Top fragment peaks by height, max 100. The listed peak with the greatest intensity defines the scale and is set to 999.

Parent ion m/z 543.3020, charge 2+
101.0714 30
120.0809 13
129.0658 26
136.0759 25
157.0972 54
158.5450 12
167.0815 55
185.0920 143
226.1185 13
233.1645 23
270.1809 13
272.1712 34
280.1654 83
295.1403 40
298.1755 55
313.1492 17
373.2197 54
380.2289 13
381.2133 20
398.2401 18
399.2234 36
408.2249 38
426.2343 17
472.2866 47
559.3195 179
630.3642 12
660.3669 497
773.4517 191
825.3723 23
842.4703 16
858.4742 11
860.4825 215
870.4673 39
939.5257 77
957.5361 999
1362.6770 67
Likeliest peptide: GAPSITSVTPR
Probability correct: 0.99
Competing matches: nothing close
Modified residues: none
Elemental formula: C46H80N14O16
Explained intensity: 92%
Bond coverage: 8 of 10
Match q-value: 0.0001
Precursor neutral mass: 1084.589 Da
Residues the ladder does not order: G1-A2, P10-R11
Identified fragments: 101.0714 is a2+, 129.0658 is b2+, 157.0972 is int PS-CO, 167.0815 is int PS-H2O, 185.0920 is int PS, 226.1185 is b3+, 272.1712 is y2+, 280.1654 is y5++, 295.1403 is b4-H2O+, 298.1755 is int PSI, 313.1492 is b4+, 373.2197 is y3+, 398.2401 is a5+, 399.2234 is int PSIT, 408.2249 is b5-H2O+, 426.2343 is b5+, 472.2866 is y4+, 559.3195 is y5+, 660.3669 is y6+, 773.4517 is y7+, 842.4703 is y8-H2O+, 860.4825 is y8+, 939.5257 is y9-H2O+, 957.5361 is y9+

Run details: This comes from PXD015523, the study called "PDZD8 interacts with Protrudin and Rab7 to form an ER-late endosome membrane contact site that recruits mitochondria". The biological material was derived from Homo sapiens. The sample: strain: HCT116; material: cells; treatment: DSP crosslinking; extract: immunoprecipitation, on-bead tryptic digest. Digested with trypsin. The instrument in this experiment was Q Exactive Plus. The peak lists were processed by MaxQuant, which moves fragments of known charge to their 1+ m/z.